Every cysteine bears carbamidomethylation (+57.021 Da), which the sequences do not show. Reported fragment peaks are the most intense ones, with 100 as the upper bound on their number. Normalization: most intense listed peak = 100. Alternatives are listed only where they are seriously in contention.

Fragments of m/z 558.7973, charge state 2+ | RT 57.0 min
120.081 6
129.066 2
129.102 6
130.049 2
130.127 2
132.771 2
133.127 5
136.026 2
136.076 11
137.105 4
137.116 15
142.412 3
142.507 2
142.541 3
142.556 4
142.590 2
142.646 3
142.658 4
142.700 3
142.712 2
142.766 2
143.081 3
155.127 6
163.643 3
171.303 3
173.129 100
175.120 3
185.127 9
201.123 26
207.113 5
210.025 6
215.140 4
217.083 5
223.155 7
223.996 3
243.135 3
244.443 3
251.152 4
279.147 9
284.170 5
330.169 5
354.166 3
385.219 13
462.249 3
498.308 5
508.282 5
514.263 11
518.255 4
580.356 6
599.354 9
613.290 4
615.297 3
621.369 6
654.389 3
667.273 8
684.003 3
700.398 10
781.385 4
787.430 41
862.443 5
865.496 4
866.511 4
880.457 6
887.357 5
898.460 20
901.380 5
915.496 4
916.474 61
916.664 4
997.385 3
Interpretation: SLESTTLTEK(+8.01) (confidence 0.99)
Mods: a heavy SILAC label on K10
Molecular formula: C40[13C]6H81N9[15N]2O20
Mass error: -0.1 ppm
Ions assigned: 137.116 [y1-H2O]; 155.127 [y1]; 173.129 [a2]; 201.123 [b2]; 215.140 [internal TL]; 217.083 [internal ES]; 243.135 [internal LE]; 284.170 [y2]; 330.169 [b3]; 385.219 [y3]; 498.308 [y4]; 518.255 [b5]; 599.354 [y5]; 700.398 [y6]; 787.430 [y7]; 898.460 [y8-H2O]; 916.474 [y8]

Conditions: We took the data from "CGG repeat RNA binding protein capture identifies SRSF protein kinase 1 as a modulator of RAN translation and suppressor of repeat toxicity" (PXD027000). Sample organism: Homo sapiens. The study captures proteins bound to CGG repeat RNA inside cells to find regulators of repeat-associated non-AUG (RAN) translation in FXTAS. HEK293T cells were SILAC-labelled, with light cells expressing a PP7-tagged AUG-nLuc control RNA, medium cells a CGG100 repeat RNA and heavy cells a GGGGCC70 repeat RNA. Tagged RNAs were pulled down via FLAG-tagged PP7 coat protein under basal conditions or after thapsigargin-induced stress, in two independent experiments. Triplex SILAC HEK293T, PP7-tagged RNA baits captured with PCP-3xFLAG on M2 FLAG beads; on-bead DTT reduction and trypsin digestion; 50 cm PepMap C18 nano-LC, 180 min gradient; Orbitrap Fusion. Peptides were produced with trypsin as the protease. Instrument and fragmentation method: Orbitrap Fusion, HCD.